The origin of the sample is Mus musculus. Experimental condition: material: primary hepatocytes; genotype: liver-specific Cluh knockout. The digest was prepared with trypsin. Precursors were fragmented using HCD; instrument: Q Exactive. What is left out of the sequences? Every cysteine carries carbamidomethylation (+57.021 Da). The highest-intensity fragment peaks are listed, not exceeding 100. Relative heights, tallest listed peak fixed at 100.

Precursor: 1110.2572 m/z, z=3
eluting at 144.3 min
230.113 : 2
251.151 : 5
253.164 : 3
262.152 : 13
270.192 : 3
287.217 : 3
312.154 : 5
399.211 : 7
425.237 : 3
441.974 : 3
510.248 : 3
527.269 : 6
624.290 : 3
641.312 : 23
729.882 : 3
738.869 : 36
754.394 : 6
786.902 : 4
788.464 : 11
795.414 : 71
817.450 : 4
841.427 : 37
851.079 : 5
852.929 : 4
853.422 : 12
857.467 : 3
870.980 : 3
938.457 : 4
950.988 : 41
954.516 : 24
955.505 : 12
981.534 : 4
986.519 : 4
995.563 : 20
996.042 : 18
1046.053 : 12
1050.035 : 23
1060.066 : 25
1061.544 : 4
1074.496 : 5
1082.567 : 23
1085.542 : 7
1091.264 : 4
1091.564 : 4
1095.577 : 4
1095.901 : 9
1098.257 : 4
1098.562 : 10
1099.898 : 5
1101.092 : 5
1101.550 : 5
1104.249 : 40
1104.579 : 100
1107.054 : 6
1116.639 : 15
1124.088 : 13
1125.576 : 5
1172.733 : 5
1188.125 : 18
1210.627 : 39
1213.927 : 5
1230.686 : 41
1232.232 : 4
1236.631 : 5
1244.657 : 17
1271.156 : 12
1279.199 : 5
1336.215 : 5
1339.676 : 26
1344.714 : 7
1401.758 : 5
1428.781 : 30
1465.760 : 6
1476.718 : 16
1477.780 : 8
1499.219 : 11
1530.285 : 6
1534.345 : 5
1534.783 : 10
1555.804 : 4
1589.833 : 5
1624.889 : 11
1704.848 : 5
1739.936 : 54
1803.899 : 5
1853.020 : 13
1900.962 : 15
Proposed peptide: IRLYLEGTGINPTPVDLHEQQLSLNQHSR
Estimated confidence: 0.99
Mods: none
Chemical formula: C145H234N44O46
Mass error: +5.2 ppm
Intensity explained: 80%
Cleavages seen: 19 of 28
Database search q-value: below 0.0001
From protein: NAD kinase 2, mitochondrial (Nadk2, Q8C5H8)
Stretches of unproven order: I1-R2, L3-E6, G7-I10, P12-T13, S28-R29
Fragment assignments: 251.15 [internal LH], 253.16 [b2-NH3], 262.15 [y2], 270.19 [b2], 312.15 [y5-H2O++], 399.21 [y3], 425.24 [internal PVDL], 510.25 [y4-NH3], 527.27 [y4], 624.29 [y5-NH3], 641.31 [y5], 738.87 [y12++], 754.39 [y6], 786.90 [y13-NH3++], 788.46 [b6], 795.41 [y13++], 841.43 [y7], 852.93 [y14++], 950.99 [y16++], 954.52 [y8], 986.52 [b9-NH3], 1050.04 [y18++], 1060.07 [b19++], 1082.57 [y9], 1098.56 [y19-NH3++], 1104.25 [prec-H2O+++], 1104.58 [prec-NH3+++], 1107.05 [y19++], 1116.64 [b10], 1124.09 [b20++], 1188.13 [b21++], 1210.63 [y10], 1230.69 [b11], 1244.66 [b22++], 1271.16 [y23++], 1336.22 [b24-NH3++], 1339.68 [y11], 1344.71 [b24++], 1401.76 [b25++], 1428.78 [b13], 1465.76 [b26++], 1476.72 [y12], 1530.29 [y27++], 1589.83 [y13], 1624.89 [b15], 1704.85 [y14], 1739.94 [b16], 1803.90 [y15], 1853.02 [b17], 1900.96 [y16]